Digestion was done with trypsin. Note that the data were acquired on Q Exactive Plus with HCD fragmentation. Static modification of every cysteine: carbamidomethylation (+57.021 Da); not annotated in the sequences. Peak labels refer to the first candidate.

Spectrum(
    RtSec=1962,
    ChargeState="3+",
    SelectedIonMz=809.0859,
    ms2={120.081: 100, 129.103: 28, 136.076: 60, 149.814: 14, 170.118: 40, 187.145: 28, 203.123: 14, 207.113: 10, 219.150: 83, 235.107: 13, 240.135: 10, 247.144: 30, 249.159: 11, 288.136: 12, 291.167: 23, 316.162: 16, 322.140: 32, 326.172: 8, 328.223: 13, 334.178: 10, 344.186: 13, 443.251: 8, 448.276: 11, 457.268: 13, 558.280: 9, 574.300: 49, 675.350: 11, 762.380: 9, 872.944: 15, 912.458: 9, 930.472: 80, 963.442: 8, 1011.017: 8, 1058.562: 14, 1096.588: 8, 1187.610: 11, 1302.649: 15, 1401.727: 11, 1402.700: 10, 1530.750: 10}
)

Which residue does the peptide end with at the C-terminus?
K = lysine.

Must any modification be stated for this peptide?
Yes. On the peptide: hydroxyisobutyrylation on K7.

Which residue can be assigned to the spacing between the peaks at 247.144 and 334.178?
The step is 87.034; serine (S) has residue mass 87.032 and matches it.

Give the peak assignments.
120.081 = Imm-F, 219.150 = a2, 930.472 = y9, 136.076 = Imm-Y, 574.300 = y5, 322.140 = int(SAY), 247.144 = b2, 129.103 = y1-H2O, 291.167 = y3, 1302.649 = y12, 872.944 = y15++, 1058.562 = y10, 344.186 = int(K[+86.0368]E), 328.223 = int(IK[+86.0368]), 235.107 = int(FS), 457.268 = int(IK[+86.0368]E), 1187.610 = y11, 675.350 = y6, 207.113 = int(FS-CO), 334.178 = b3, 1530.750 = y14, 558.280 = int(K[+86.0368]EVD), 762.380 = y7, 912.458 = y9-H2O, 1011.017 = y17++, 443.251 = int(K[+86.0368]EV), 326.172 = int(K[+86.0368]E-H2O)

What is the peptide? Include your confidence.
VFSAYIK[+86.0368]EVDEKPASTPWGSK (confidence 90%)

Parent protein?
Actin-related protein 2/3 complex subunit 1A (Arpc1a, Q9R0Q6), residues 168 to 188.

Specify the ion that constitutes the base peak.
The peak at m/z 120.081 belongs to Imm-F, i.e. the immonium ion of phenylalanine.

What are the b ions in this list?
b2 and b3.